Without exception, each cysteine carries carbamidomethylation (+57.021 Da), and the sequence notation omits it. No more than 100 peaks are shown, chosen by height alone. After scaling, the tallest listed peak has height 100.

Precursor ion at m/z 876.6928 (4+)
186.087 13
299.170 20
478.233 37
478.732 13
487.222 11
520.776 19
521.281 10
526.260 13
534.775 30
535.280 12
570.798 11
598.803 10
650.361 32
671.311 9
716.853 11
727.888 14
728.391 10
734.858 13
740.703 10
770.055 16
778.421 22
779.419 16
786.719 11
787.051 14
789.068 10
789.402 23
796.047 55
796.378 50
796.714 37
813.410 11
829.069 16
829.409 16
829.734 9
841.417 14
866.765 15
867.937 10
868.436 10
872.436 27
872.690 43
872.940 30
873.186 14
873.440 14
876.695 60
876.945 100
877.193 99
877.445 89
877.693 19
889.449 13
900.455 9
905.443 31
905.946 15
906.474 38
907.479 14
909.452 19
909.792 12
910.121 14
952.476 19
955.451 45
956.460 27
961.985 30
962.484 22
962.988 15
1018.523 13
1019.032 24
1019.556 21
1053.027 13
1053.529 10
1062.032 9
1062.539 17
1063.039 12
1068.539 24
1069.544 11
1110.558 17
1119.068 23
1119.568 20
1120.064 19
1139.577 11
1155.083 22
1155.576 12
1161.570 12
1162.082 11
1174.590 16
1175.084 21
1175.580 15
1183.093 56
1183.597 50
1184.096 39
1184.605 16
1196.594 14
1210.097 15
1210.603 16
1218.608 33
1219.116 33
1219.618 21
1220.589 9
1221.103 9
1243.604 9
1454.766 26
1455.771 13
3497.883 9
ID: TNDRPSIGNLAGANSLLNALPEEVIQQTFNLR with a calcium ion in place of two protons (+37.947 Da) (unlocalised)
Probability correct: 0.90
Also possible: n/a
Neutral mass: 3502.742 Da
Marked peaks: internal-AN (186.087), internal-NLA (299.170), b9++ (478.233), b9++ isotope (478.732), b4 (487.222), b10-NH3++ (526.260), b10++ (534.775), b10++ isotope (535.280), b12++ (598.803), y5 (650.361), b6 (671.311), b15++ (734.858), y6 (778.421), y6 isotope (779.419), b8 (841.417), precursor-NH3++++ (872.436), precursor-NH3++++ isotope (872.690), precursor-NH3++++ 2nd isotope (872.940), precursor-NH3++++ 3rd isotope (873.186), precursor++++ (876.695), precursor++++ isotope (876.945), precursor++++ 2nd isotope (877.193), precursor++++ 3rd isotope (877.445), y7-NH3 (889.449), y15++ (905.443), y15++ isotope (905.946), y7 (906.474), y7 isotope (907.479), b9 (955.451), b9 isotope (956.460), y16++ (961.985), y16++ isotope (962.484), y16++ 2nd isotope (962.988), y17++ (1018.523), y17++ isotope (1019.032), y8 (1019.556), y18-H2O++ (1053.027), y18-H2O++ isotope (1053.529), y18++ (1062.032), y18++ isotope (1062.539), y18++ 2nd isotope (1063.039), b10 (1068.539), b10 isotope (1069.544), y19-NH3++ (1110.558), y19++ (1119.068), y19++ isotope (1119.568), y19++ 2nd isotope (1120.064), b11 (1139.577), y21-NH3++ (1174.590), y21-NH3++ isotope (1175.084), y21-NH3++ 2nd isotope (1175.580), y21++ (1183.093), y21++ isotope (1183.597), y21++ 2nd isotope (1184.096), y21++ 3rd isotope (1184.605), b12 (1196.594), y22-NH3++ (1210.097), y22-NH3++ isotope (1210.603), y22++ (1218.608), y22++ isotope (1219.116), y22++ 2nd isotope (1219.618)

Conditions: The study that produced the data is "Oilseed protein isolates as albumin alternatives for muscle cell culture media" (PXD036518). Experimental condition: organism: Glycine max; material: soybean protein isolate; extract: alkaline extraction, acid precipitation, soluble at pH 7.2, ultrafiltration 3 kDa. Proteolysis: trypsin. MS2 spectra: HCD, acquired on Orbitrap Exploris 480.